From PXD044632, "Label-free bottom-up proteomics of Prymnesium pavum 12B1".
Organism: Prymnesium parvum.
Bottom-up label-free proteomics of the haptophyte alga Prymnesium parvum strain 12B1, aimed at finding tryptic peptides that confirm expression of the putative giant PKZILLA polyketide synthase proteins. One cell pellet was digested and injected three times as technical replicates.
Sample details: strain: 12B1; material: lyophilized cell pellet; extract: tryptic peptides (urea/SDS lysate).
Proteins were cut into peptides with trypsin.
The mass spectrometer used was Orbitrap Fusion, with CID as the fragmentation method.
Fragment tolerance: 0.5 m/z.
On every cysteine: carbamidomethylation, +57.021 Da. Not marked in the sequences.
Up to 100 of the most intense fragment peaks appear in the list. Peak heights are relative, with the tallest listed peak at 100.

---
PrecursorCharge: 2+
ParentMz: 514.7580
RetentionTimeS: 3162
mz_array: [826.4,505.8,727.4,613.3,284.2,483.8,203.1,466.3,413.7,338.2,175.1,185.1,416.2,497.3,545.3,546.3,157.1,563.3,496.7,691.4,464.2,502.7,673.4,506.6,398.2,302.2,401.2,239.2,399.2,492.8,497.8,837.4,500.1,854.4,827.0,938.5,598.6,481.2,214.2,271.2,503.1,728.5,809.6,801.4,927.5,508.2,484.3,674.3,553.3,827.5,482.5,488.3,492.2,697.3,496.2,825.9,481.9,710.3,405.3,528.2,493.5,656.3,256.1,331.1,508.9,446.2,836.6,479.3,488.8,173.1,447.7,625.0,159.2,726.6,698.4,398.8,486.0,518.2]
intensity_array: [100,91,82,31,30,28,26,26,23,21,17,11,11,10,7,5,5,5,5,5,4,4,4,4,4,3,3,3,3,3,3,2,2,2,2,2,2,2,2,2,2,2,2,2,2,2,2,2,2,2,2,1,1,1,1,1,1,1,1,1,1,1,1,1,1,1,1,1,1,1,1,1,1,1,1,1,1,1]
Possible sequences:
1. TTVNFQYR (prob. 99%)
Modified residues: none
Chemical formula: C46H69N13O14
Calculated monoisotopic mass: 1027.5087 Da
Precursor error: -7.0 ppm
Explained intensity: 79%
Bonds covered: 7 of 7
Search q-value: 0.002
Protein match: ADP,ATP carrier protein (AB1Y20_022401, A0AB34JJH5)
Location: 106-113
Protein's organism: Prymnesium parvum
Fragment matches: 338.2: y2 | 466.3: y3 | 613.3: y4 | 727.4: y5 | 826.4: y6 | 413.7: y6 2+ | 464.2: y7 2+ | 203.1: b2 | 302.2: b3 | 416.2: b4 | 563.3: b5 | 691.4: b6 | 854.4: b7 | 157.1: y1-H2O | 185.1: b2-H2O | 284.2: b3-H2O | 398.2: b4-H2O | 545.3: b5-H2O | 673.4: b6-H2O | 837.4: b7-NH3 | 175.1: y1 or a2 | 505.8: p-H2O 2+ | 674.3: b6-H2O isotope | 728.5: y5 isotope